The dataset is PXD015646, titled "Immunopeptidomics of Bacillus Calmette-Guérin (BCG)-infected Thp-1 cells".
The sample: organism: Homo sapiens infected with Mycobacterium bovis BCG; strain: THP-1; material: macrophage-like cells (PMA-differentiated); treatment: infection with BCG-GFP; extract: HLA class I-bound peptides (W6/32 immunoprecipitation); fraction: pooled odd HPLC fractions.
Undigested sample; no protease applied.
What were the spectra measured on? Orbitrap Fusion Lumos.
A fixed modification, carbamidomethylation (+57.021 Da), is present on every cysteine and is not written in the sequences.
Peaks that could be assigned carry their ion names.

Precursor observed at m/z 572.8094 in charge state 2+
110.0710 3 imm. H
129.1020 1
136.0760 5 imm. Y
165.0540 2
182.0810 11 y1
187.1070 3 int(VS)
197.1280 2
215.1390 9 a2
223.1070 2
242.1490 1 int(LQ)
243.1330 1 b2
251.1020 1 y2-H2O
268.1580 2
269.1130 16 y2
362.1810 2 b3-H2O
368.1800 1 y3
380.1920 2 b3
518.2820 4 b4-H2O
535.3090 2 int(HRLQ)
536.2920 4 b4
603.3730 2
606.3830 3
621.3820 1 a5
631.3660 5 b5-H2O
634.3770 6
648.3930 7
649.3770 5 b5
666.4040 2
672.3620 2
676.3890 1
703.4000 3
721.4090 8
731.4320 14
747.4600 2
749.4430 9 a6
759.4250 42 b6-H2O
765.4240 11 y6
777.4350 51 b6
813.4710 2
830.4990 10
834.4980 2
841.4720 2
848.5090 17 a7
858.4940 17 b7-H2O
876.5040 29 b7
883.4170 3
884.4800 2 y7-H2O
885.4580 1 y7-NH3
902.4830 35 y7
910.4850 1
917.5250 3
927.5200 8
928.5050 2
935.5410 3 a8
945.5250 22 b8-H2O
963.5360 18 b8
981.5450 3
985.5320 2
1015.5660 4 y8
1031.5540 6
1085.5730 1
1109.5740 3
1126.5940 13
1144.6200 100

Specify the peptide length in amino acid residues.
9 residues long.

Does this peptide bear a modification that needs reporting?
Negative.

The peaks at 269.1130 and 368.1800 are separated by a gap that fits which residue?
Gap 99.0670: valine (V), residue mass 99.0684.

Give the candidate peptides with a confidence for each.
1. ELHRLQVSY	99%

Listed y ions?
y1, y2, y3, y6, y7 and y8.